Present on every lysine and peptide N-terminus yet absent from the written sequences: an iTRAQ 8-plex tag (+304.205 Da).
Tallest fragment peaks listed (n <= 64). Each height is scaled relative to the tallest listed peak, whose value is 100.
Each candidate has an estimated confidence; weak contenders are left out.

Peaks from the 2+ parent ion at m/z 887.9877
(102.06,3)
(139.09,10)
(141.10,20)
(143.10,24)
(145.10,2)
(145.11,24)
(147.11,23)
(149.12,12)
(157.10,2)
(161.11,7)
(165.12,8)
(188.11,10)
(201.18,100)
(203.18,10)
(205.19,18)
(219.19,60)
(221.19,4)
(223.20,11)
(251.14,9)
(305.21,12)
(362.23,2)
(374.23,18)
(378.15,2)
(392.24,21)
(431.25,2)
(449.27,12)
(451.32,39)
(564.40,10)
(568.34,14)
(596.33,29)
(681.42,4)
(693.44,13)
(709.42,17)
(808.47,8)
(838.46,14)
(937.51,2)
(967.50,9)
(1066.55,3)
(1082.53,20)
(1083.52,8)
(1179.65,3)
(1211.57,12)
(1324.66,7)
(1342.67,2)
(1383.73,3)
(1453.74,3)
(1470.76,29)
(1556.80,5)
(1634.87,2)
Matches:
- SGFIEEDELK (confidence 0.99)
Formula: C65[13C]14H127N17[15N]2O26; Precursor error: -0.1 ppm; Share of listed intensity explained: 38%
Matched peaks: {"451.32": "y1", "564.40": "y2", "693.44": "y3", "808.47": "y4", "937.51": "y5", "1066.55": "y6", "1179.65": "y7", "1383.73": "y9", "392.24": "b1", "449.27": "b2", "596.33": "b3", "709.42": "b4", "838.46": "b5", "967.50": "b6", "1082.53": "b7", "1211.57": "b8", "1324.66": "b9", "431.25": "b2-18", "568.34": "a3", "681.42": "a4", "102.06": "immonium E", "305.21": "intact tag"}

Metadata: Sample source (organism): Acanthochromis polyacanthus. Conditions of this sample: material: whole brain; time: juvenile, 5 weeks old; extract: protein, tryptic peptides, SCX fractionated; mixed channels: control and elevated CO2 (short-term, long-term, inter-generational) for sensitive and tolerant parental phenotypes. Cleaved with trypsin. Measurements were performed with Q Exactive HF as the instrument.